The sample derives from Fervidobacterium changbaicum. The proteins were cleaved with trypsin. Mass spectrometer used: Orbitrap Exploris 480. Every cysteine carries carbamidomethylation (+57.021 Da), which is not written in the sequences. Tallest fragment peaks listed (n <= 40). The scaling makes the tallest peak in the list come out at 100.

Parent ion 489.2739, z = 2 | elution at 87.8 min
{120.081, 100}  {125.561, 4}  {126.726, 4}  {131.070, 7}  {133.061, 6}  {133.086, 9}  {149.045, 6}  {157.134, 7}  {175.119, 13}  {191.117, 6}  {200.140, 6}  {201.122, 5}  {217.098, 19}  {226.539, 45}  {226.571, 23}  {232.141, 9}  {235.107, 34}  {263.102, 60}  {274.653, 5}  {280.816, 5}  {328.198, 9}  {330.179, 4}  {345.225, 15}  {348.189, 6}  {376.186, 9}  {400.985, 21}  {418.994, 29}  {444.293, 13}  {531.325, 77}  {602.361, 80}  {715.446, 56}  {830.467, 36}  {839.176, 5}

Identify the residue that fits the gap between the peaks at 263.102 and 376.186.
Measured gap 113.084 versus residue mass 113.084: a match to leucine or isoleucine (L/I).

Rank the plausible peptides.
FDLASVLGR
P(correct): 99%

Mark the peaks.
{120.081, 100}[Imm-F]  {125.561, 4}[?]  {126.726, 4}[?]  {131.070, 7}[?]  {133.061, 6}[?]  {133.086, 9}[?]  {149.045, 6}[?]  {157.134, 7}[?]  {175.119, 13}[y_1]  {191.117, 6}[?]  {200.140, 6}[?]  {201.122, 5}[?]  {217.098, 19}[?]  {226.539, 45}[?]  {226.571, 23}[?]  {232.141, 9}[y_2]  {235.107, 34}[a_2]  {263.102, 60}[b_2]  {274.653, 5}[?]  {280.816, 5}[?]  {328.198, 9}[y_3-NH3]  {330.179, 4}[?]  {345.225, 15}[y_3]  {348.189, 6}[a_3]  {376.186, 9}[b_3]  {400.985, 21}[?]  {418.994, 29}[?]  {444.293, 13}[y_4]  {531.325, 77}[y_5]  {602.361, 80}[y_6]  {715.446, 56}[y_7]  {830.467, 36}[y_8]  {839.176, 5}[?]

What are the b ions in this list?
b2 and b3.

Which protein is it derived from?
Glycogen debranching enzyme GlgX (glgX, A0ABX5QTV5), residues 370 to 378.